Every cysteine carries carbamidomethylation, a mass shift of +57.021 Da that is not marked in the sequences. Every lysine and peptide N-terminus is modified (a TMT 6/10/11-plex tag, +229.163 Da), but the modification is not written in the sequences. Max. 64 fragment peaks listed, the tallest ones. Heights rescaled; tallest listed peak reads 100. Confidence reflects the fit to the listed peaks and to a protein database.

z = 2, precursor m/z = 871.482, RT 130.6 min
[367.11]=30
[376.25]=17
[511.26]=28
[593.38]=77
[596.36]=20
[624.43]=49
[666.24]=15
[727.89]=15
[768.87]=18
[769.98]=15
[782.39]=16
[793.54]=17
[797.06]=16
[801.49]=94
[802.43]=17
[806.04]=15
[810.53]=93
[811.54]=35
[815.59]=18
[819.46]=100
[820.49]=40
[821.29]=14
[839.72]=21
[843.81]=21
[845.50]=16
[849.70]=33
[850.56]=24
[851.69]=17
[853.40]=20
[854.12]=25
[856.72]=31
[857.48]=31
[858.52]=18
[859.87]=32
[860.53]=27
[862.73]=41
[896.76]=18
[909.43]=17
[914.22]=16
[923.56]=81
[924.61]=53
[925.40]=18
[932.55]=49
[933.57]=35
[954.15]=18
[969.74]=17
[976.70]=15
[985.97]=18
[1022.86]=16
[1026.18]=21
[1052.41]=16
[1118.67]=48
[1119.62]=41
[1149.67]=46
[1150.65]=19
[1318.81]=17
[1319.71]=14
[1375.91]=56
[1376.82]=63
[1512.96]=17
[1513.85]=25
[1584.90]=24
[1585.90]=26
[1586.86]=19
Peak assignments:
593.38	y5
819.46	y7
932.55	y8
1118.67	y9
1318.81	y11
1375.91	y12
511.26	b3
624.43	b4
810.53	b5
923.56	b6
1149.67	b8
727.89	b11++
596.36	a4
782.39	a5
862.73	prec-H2O++
811.54	b5 iso1
820.49	y7 iso1
924.61	b6 iso1
933.57	y8 iso1
1119.62	y9 iso1
1150.65	b8 iso1
1319.71	y11 iso1
Interpretation: HGSLWLPEGFTLR, probability 99%
Modified residues: only the fixed ones | Protein match: Neurogenic locus notch homolog protein 2 (NOTCH2, Q04721) | Protein's organism: Homo sapiens

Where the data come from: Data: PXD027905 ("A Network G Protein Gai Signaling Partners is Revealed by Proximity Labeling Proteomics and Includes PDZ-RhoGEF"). Species of origin: Homo sapiens. The sample was digested using trypsin. Measured on Orbitrap Fusion (CID). Expect fragment mass errors of up to 0.5 m/z.